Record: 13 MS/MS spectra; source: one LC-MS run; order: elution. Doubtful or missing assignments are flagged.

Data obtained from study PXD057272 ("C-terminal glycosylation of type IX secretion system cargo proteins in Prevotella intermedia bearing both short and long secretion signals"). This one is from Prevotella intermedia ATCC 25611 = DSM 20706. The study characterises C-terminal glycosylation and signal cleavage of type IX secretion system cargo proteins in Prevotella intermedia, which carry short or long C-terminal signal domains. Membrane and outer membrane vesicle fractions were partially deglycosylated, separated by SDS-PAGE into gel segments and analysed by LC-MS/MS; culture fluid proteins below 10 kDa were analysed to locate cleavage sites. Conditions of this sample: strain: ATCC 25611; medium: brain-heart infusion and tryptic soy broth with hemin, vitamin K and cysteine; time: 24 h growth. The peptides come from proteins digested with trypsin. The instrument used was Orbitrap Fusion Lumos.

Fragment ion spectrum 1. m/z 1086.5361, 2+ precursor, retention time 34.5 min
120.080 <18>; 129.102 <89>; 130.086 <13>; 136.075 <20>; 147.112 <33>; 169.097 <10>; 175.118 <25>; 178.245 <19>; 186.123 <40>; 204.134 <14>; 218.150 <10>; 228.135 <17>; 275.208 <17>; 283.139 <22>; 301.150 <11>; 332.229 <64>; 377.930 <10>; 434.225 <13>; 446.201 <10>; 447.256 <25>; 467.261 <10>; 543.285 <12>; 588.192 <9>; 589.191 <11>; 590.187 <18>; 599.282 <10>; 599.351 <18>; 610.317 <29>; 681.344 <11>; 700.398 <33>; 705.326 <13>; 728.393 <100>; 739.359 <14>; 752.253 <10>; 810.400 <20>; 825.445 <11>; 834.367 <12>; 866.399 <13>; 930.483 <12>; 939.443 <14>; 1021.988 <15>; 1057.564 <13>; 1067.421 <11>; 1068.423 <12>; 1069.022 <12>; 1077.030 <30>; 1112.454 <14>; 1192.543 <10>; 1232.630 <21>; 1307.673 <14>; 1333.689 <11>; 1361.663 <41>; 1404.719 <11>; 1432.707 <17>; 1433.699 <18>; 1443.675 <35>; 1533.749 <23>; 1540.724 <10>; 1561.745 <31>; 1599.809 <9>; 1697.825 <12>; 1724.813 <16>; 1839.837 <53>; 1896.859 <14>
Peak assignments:
mz,ion
147.112,y1
275.208,y2
332.229,y3
447.256,y4
610.317,y5
739.359,y6
810.400,y7
939.443,y8
1443.675,y12
599.351,b5
728.393,b6
825.445,b7
543.285,b9^2+
1232.630,b10
1361.663,b11
681.344,b11^2+
1432.707,b12
1561.745,b13
1724.813,b14
1839.837,b15
1896.859,b16
129.102,y1-18
130.086,y1-17
700.398,a6
1404.719,a12
1533.749,a13
1077.030,precursor-18^2+
186.123,int GK
301.150,int DGK
705.326,int PPYFEA
120.080,F immonium
136.075,Y immonium
1433.699,b12 iso1
Interpretation: ISLREEPPYFEAEYDGKK selected as M+1, probability 99%

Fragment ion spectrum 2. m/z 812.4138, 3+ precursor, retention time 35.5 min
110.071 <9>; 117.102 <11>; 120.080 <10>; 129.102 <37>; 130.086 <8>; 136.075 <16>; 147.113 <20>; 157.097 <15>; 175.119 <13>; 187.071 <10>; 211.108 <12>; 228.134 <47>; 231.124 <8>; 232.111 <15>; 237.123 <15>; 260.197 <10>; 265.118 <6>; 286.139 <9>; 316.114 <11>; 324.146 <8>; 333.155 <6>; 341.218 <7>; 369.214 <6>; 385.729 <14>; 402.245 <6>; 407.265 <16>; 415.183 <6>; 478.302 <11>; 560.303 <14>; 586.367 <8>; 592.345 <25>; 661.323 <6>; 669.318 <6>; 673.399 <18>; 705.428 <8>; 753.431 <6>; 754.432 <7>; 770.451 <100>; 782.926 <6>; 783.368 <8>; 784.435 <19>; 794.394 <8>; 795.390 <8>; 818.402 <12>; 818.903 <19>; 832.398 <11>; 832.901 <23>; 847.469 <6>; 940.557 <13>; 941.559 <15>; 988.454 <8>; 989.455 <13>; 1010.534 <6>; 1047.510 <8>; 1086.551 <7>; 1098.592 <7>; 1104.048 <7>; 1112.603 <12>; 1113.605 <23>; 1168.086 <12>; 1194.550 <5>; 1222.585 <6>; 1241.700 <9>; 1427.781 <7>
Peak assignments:
mz,ion
175.119,y1
402.245,y3
586.367,y5
673.399,y6
770.451,y7
385.729,y7^2+
940.557,y9
1112.603,y11
157.097,b2
286.139,b3
415.183,b4
753.431,y7-17
988.454,b8-18
129.102,a2
316.114,int GEE
341.218,int IIN
369.214,int IPSA
110.071,H immonium
136.075,Y immonium
754.432,y7-17 iso1
941.559,y9 iso1
989.455,b8-18 iso1
1113.605,y11 iso1
Interpretation: VGEEYYKHWKGDGIPSAIINR selected as M+3, probability 90%

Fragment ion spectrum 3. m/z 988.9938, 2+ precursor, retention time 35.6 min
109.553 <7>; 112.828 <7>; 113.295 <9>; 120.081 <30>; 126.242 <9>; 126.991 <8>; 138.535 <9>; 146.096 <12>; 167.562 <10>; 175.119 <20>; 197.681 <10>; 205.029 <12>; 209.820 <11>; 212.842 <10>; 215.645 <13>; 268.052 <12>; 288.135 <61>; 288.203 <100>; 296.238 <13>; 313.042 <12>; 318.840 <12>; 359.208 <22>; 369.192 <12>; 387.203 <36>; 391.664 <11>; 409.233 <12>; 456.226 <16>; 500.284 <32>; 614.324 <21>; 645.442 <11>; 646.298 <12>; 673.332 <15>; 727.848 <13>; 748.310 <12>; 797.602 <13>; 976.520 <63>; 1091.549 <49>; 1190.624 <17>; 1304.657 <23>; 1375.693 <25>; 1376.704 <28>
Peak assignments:
mz,ion
175.119,y1
288.203,y2
500.284,y4
614.324,y5
976.520,y8
1091.549,y9
1190.624,y10
1304.657,y11
1375.693,y12
288.135,b3
387.203,b4
673.332,b7
369.192,b4-18
456.226,b5-18
359.208,a4
120.081,F immonium
1376.704,y12 iso1
Interpretation: (+26)-GGFVSQANVDSFKNPDIR, probability 85%

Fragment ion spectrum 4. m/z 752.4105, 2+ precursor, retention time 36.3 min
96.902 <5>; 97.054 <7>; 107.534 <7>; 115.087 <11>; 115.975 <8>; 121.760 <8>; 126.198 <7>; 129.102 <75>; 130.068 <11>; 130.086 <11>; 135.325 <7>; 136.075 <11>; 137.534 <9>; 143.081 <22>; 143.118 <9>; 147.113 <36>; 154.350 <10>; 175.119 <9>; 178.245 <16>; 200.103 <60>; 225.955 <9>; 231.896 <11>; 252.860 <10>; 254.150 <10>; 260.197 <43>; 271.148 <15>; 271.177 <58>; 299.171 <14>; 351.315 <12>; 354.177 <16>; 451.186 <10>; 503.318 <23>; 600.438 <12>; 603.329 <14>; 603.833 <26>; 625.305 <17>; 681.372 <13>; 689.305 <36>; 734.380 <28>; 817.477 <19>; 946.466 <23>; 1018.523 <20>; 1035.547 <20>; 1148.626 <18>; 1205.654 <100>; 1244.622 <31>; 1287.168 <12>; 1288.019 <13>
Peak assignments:
mz,ion
147.113,y1
260.197,y2
503.318,y4
817.477,y7
1035.547,y8
1148.626,y9
1205.654,y10
603.329,y10^2+
681.372,y12^2+
143.081,b2
200.103,b3
299.171,b4
1244.622,b12
129.102,y1-18
130.086,y1-17
1018.523,y8-17
115.087,a2
271.177,a4
Interpretation: AAGVGLW(diox)NSIKDLK, probability 45%; alternatively AAGVGIW(diox)NSIKDLK, probability 45%
Mass alone cannot separate the I and L versions.

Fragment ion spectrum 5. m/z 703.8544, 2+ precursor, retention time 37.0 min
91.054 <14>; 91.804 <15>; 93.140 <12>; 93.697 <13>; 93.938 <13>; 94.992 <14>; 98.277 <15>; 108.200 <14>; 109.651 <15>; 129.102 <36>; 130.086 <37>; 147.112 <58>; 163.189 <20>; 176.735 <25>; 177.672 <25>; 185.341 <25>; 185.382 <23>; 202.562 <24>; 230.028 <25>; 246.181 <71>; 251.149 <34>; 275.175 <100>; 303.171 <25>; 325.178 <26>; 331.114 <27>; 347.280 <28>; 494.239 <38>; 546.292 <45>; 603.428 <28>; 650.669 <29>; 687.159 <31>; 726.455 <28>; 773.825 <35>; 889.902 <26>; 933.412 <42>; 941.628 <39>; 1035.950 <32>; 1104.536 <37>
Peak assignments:
mz,ion
147.112,y1
246.181,y2
1104.536,y9
303.171,b2
546.292,b4
933.412,b7
129.102,y1-18
130.086,y1-17
275.175,a2
Interpretation: (+26)-YLKDEEEIDVK, probability 85%

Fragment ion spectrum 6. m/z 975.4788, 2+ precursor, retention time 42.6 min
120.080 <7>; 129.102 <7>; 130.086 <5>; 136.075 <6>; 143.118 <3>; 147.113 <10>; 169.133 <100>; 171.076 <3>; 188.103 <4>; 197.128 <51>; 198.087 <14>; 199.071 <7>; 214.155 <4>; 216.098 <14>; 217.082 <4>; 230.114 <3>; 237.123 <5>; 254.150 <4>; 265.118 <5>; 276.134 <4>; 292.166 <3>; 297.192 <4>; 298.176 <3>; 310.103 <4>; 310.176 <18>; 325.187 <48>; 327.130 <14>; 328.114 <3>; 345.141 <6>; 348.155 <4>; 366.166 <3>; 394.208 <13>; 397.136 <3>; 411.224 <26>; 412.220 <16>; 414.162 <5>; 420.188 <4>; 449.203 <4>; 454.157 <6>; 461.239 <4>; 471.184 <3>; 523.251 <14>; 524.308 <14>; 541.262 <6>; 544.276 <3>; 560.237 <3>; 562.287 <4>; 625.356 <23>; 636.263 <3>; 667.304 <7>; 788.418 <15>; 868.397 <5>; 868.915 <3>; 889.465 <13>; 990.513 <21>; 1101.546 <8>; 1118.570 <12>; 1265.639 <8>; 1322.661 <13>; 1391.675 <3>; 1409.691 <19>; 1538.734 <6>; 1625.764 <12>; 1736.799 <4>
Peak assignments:
mz,ion
147.113,y1
310.176,y2
411.224,y3
524.308,y4
625.356,y5
788.418,y6
889.465,y7
990.513,y8
1118.570,y9
1265.639,y10
1322.661,y11
1409.691,y12
1538.734,y13
1625.764,y14
197.128,b2
325.187,b3
412.220,b4
541.262,b5
129.102,y1-18
130.086,y1-17
292.166,y2-18
1101.546,y9-17
1391.675,y12-18
1736.799,y15-17
394.208,b4-18
523.251,b5-18
667.304,b7-18
169.133,a2
297.192,a3
188.103,int QS-28
198.087,int QS-18
199.071,int SE-18
216.098,int QS
217.082,int SE
230.114,int QT
237.123,int TY-28
265.118,int TY
276.134,int FQ
327.130,int QSE-18
345.141,int QSE
348.155,int TTY-18
366.166,int TTY
420.188,int SGFQ
120.080,F immonium
136.075,Y immonium
Interpretation: (+26)-AVQSESGFQTTYTLTYK, probability 85%

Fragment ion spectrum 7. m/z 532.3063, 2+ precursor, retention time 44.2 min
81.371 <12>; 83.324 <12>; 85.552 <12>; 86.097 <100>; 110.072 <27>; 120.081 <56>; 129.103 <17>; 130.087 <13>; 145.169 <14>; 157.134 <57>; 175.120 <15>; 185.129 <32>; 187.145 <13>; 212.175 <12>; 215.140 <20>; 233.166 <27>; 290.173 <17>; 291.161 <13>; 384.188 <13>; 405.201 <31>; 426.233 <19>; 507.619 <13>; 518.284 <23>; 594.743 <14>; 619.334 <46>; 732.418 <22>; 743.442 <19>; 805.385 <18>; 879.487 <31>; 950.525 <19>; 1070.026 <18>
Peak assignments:
mz,ion
290.173,y2
405.201,y3
518.284,y4
619.334,y5
732.418,y6
879.487,y7
950.525,y8
185.129,b2
129.103,y1-18
130.087,y1-17
157.134,a2
187.145,int IT-28
215.140,int IT
86.097,L/I immonium
120.081,F immonium
Interpretation: LAFITIDE(me)K, probability 90%

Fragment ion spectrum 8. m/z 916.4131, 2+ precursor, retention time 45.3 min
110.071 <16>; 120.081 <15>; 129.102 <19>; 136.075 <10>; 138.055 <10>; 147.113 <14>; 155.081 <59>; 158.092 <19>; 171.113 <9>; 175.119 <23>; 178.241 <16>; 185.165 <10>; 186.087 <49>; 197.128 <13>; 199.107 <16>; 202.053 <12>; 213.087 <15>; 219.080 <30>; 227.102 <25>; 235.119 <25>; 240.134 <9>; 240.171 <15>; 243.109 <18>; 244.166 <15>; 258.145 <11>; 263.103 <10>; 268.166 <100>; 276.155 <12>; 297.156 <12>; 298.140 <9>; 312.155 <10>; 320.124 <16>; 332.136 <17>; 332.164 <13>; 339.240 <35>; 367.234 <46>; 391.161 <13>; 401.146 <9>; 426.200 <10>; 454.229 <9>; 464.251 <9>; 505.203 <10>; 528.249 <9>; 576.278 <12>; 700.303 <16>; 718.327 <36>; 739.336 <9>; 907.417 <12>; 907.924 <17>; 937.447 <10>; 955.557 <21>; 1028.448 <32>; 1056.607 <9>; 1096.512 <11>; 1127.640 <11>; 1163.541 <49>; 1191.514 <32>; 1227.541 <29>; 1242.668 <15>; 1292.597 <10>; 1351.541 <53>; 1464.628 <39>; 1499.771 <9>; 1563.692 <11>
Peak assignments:
mz,ion
147.113,y1
528.249,y4
1227.541,y10
186.087,b2
243.109,b3
505.203,b5
129.102,y1-18
464.251,y4-64
937.447,y8-64
1163.541,y10-64
158.092,a2
120.081,F immonium
136.075,Y immonium
Interpretation: NAGFDVPEINMDAYM(ox)K selected as M+1, probability 55%

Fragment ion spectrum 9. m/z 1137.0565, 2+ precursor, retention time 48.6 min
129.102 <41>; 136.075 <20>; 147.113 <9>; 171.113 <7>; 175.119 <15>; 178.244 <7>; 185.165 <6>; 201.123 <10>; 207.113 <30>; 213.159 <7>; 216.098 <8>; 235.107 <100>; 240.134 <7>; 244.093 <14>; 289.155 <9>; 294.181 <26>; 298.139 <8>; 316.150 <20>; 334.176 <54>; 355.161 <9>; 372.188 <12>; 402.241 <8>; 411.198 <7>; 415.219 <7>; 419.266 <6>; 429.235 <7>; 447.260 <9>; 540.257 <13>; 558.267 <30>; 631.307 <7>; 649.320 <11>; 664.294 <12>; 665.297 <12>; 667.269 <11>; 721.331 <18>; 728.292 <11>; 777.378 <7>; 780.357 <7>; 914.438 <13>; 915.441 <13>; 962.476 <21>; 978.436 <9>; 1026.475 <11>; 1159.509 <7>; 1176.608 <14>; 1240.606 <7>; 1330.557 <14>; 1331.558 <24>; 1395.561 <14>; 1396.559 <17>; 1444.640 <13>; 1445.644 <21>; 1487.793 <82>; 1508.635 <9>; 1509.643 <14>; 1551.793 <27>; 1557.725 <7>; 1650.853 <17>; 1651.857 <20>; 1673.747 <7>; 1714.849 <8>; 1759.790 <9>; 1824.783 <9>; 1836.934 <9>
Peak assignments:
mz,ion
175.119,y1
1026.475,y8
1240.606,y10
1551.793,y13
1714.849,y14
244.093,b2
372.188,b3
558.267,b4
721.331,b5
962.476,y8-64
1176.608,y10-64
1487.793,y13-64
1650.853,y14-64
1836.934,y15-64
355.161,b3-17
540.257,b4-18
216.098,a2
136.075,Y immonium
1651.857,y14-64 iso1
Interpretation: NEKWYPTITIPVM(ox)VYMDR selected as M+1, probability 40%; alternatively NEKWYPTITIPVMVYM(ox)DR selected as M+1, probability 40%
The doubt is over which residue is modified.

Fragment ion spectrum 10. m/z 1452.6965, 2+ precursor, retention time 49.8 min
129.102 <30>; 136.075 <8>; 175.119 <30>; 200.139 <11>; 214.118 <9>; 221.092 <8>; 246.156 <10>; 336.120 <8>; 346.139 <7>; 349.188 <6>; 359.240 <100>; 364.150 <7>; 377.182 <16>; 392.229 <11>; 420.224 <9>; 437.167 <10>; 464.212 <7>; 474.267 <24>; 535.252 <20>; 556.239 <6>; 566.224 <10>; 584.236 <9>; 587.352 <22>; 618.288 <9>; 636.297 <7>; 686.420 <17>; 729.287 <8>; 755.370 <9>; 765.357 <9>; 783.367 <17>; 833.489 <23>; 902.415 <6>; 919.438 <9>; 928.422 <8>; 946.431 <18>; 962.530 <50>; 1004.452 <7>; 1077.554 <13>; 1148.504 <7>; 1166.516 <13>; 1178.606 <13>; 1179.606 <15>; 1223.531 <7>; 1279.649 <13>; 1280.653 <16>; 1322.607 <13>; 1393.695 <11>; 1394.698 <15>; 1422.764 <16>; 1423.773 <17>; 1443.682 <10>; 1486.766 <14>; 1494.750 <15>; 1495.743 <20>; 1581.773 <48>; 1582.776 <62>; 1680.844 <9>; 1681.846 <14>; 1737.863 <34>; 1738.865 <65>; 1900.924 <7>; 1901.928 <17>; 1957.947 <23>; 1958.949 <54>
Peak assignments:
mz,ion
175.119,y1
246.156,y2
359.240,y3
474.267,y4
587.352,y5
686.420,y6
833.489,y7
962.530,y8
1077.554,y9
1178.606,y10
1279.649,y11
1393.695,y12
1494.750,y13
1581.773,y14
1680.844,y15
1737.863,y16
1900.924,y17
1957.947,y18
200.139,b2
420.224,b4
535.252,b5
636.297,b6
783.367,b7
946.431,b8
1166.516,b10
1223.531,b11
1322.607,b12
618.288,b6-18
765.357,b7-18
928.422,b8-18
1148.504,b10-18
392.229,a4
755.370,a7
1443.682,precursor-17^2+
221.092,int GY
336.120,int GYD
346.139,int DTF-18
349.188,int KGY
364.150,int DTF
377.182,int GYGV
437.167,int GYDT
464.212,int KGYD
136.075,Y immonium
1179.606,y10 iso1
1280.653,y11 iso1
1394.698,y12 iso1
1495.743,y13 iso1
1582.776,y14 iso1
1681.846,y15 iso1
1738.865,y16 iso1
1901.928,y17 iso1
1958.949,y18 iso1
Interpretation: AKGYDTFYGYGVSTNTTDEFVIDLAR selected as M+1, probability 99%

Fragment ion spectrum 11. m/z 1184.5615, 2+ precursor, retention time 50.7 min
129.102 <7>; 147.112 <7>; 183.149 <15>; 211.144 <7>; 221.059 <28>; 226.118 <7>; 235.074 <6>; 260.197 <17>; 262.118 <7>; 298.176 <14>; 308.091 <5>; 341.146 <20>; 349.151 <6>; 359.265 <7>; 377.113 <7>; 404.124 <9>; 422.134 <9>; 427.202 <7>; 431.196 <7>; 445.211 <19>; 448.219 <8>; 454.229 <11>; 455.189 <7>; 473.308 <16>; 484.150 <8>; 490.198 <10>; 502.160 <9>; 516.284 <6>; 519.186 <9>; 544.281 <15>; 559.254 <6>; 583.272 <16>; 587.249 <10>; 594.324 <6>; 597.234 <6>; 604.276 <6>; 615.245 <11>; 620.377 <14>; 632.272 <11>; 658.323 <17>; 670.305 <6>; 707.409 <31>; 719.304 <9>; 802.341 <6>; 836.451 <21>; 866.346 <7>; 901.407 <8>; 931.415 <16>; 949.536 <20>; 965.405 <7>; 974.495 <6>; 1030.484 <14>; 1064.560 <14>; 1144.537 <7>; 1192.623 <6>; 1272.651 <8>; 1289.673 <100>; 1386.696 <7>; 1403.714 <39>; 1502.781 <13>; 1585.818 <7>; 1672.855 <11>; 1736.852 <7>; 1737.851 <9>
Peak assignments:
mz,ion
147.112,y1
260.197,y2
359.265,y3
473.308,y4
620.377,y5
707.409,y6
836.451,y7
949.536,y8
1064.560,y9
1192.623,y10
1289.673,y11
1403.714,y12
1502.781,y13
1736.852,y15
221.059,b2
308.091,b3
422.134,b4
519.186,b5
632.272,b6
719.304,b7
866.346,b8
965.405,b9
129.102,y1-18
1272.651,y11-17
1386.696,y12-17
1585.818,y14-64
1672.855,y15-64
404.124,b4-18
502.160,b5-17
615.245,b6-17
802.341,b8-64
901.407,b9-64
604.276,a6
183.149,int PL-28
211.144,int PL
226.118,int PQ
235.074,int SM(ox)
262.118,int FN
298.176,int PLS
341.146,int PQD
349.151,int SFN
445.211,int PLSM(ox)
448.219,int SFNV
454.229,int PQDI
455.189,int NPQD
544.281,int PLSM(ox)V
583.272,int PQDIE
658.323,int PLSM(ox)VN
670.305,int PQDIES
1737.851,y15 iso1
Interpretation: GM(diox)SNPLSM(ox)VNPQDIESFNVLK, probability 90%

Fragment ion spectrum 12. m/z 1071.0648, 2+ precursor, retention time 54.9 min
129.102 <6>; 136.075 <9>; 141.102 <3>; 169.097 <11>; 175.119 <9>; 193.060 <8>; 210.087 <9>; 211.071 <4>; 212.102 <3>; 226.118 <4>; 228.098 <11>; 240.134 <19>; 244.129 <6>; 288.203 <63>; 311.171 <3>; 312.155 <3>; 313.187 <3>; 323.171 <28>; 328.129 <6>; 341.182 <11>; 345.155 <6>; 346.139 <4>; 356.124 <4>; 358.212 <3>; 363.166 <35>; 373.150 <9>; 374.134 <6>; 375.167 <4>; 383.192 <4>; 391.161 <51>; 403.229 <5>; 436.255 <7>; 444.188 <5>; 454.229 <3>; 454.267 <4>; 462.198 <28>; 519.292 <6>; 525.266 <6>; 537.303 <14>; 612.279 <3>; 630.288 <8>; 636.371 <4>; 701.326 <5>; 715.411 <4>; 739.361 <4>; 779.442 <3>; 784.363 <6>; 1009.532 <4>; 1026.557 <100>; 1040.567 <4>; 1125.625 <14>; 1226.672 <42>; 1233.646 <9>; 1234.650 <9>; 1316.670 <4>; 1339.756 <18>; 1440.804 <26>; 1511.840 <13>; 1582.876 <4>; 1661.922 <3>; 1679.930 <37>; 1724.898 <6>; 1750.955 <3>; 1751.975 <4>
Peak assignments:
mz,ion
175.119,y1
288.203,y2
403.229,y3
1040.567,y10
1339.756,y13
1440.804,y14
1511.840,y15
1582.876,y16
1679.930,y17
1750.955,y18
228.098,b2
391.161,b3
462.198,b4
630.288,b6
701.326,b7
1661.922,y17-18
210.087,b2-18
211.071,b2-17
373.150,b3-18
374.134,b3-17
444.188,b4-18
612.279,b6-18
784.363,b8-18
363.166,a3
141.102,int AP-28
169.097,int AP
226.118,int AAT-18
240.134,int APA
244.129,int AAT
311.171,int APAA
341.182,int PAAT
136.075,Y immonium
Interpretation: (ac)-QGYAPAATVTVPAEAVAVDLR, probability 90%

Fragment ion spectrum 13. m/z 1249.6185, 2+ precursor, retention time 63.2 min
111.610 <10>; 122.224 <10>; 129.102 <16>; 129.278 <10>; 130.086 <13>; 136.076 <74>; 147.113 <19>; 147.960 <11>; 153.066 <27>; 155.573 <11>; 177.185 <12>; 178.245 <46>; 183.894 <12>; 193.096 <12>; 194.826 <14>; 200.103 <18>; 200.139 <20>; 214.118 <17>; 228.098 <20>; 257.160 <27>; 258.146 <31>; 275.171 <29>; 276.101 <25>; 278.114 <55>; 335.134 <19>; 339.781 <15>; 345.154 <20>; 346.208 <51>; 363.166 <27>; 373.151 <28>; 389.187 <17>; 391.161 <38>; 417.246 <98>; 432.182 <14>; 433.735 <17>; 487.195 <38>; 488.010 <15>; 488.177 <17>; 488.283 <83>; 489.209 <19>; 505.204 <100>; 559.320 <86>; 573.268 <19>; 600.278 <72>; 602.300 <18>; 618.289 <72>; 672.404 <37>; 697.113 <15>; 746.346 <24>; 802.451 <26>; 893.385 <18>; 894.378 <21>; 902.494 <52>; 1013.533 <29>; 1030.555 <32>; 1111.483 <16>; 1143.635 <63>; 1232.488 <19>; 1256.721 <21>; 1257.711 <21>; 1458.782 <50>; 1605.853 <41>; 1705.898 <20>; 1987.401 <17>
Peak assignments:
mz,ion
147.113,y1
275.171,y2
346.208,y3
417.246,y4
488.283,y5
559.320,y6
672.404,y7
902.494,y9
1030.555,y10
1143.635,y11
1256.721,y12
1458.782,y14
1605.853,y15
228.098,b3
391.161,b4
505.204,b5
618.289,b6
746.346,b7
893.385,b8
129.102,y1-18
130.086,y1-17
257.160,y2-18
258.146,y2-17
1013.533,y10-17
153.066,b2-18
373.151,b4-18
487.195,b5-18
488.177,b5-17
600.278,b6-18
200.103,a3
363.166,a4
214.118,int AAA
276.101,int QM(ox)
278.114,int YN
335.134,int GYN
389.187,int IQM(ox)
136.076,Y immonium
Interpretation: (ac)-AGGYNIQM(ox)FSDILQTEIAAAAQK, probability 80%